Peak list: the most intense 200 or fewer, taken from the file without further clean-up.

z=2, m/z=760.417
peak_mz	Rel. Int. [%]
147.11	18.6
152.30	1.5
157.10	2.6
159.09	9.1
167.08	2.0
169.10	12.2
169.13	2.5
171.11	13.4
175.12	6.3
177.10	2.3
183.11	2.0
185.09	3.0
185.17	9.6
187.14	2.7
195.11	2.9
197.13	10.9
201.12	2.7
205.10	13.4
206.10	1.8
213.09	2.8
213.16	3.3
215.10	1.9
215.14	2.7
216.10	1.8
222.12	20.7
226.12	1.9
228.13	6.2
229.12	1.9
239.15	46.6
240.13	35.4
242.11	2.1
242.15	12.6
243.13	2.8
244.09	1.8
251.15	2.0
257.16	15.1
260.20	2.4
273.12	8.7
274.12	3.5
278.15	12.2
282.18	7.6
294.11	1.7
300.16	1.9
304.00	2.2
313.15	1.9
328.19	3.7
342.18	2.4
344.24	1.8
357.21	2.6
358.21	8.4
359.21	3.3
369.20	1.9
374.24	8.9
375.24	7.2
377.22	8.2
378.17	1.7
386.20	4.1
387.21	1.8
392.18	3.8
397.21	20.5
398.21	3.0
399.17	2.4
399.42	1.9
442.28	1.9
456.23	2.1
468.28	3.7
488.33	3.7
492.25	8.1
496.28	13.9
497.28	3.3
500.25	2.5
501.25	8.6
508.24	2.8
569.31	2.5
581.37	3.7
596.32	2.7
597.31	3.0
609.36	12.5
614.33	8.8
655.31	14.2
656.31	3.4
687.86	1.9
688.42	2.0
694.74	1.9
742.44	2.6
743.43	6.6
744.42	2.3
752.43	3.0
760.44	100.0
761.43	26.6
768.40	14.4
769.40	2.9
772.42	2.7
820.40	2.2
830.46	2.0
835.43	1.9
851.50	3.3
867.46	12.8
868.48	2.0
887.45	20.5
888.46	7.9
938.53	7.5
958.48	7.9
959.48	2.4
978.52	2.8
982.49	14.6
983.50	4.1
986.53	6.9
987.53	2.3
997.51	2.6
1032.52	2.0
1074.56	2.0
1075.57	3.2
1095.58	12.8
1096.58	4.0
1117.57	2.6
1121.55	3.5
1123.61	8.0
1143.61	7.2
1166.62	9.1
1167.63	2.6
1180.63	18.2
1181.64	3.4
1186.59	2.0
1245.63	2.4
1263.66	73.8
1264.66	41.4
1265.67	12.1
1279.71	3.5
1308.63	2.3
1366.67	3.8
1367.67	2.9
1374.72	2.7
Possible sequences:
* KQPALDVLYDVMK, probability 0.99
Modified residues: none; Calculated mass: 1518.8116 Da; Share of listed intensity explained: 48%; Backbone bonds with an ion: 11 of 12; From protein: Eukaryotic translation initiation factor 3 subunit A (EIF3A, Q14152); Residues: 24-36; Taxon: Homo sapiens; Precursor neutral mass: 1518.819 Da; Residues the ladder does not order: K1-Q2
Ions assigned: 1263.66 y11, 239.15 b2-H2O, 1264.66 y11 iso1, 240.13 b2-NH3, 397.21 int(PALD), 147.11 y1, 257.16 b2, 982.49 y8, 768.40 y6, 655.31 y5, 496.28 int(PALDV), 867.46 y7, 1095.58 y9, 609.36 int(PALDVL), 278.15 y2, 169.10 int(PA), 1265.67 y11 iso2, 185.17 int(VL-CO), 1166.62 y10, 377.22 y3, 492.25 y4, 282.18 int(PAL), 1143.61 b10, 983.50 y8 iso1, 392.18 int(LYD), 328.19 int(LDV), 656.31 y5 iso1, 359.21 y3-H2O, 497.28 int(PALDV) iso1, 213.16 int(VL), 752.43 b7, 398.21 int(PALD) iso1, 769.40 y6 iso1, 201.12 int(LD-CO), 1374.72 y12-NH3, 1167.63 y10 iso1, 215.10 int(DV), 687.86 y12-NH3²⁺, 226.12 int(QP), 229.12 int(LD), 300.16 int(ALD), 378.17 int(YDV)

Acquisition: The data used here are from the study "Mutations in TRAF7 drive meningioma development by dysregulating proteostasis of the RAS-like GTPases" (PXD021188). In terms of species, the sample is from Homo sapiens. Tryptic digests of meningeal cells; about 3 µg peptides on an Ultimate 3000 RSLCnano with in-house C18 column and 140 min gradient, coupled to a Q Exactive HF; data-dependent top-16 acquisition, positive mode, HCD. Sample conditions: material: primary meningeal cells; extract: tryptic digest, total proteome. Digestion: trypsin. The experiment used Q Exactive HF as its mass spectrometer.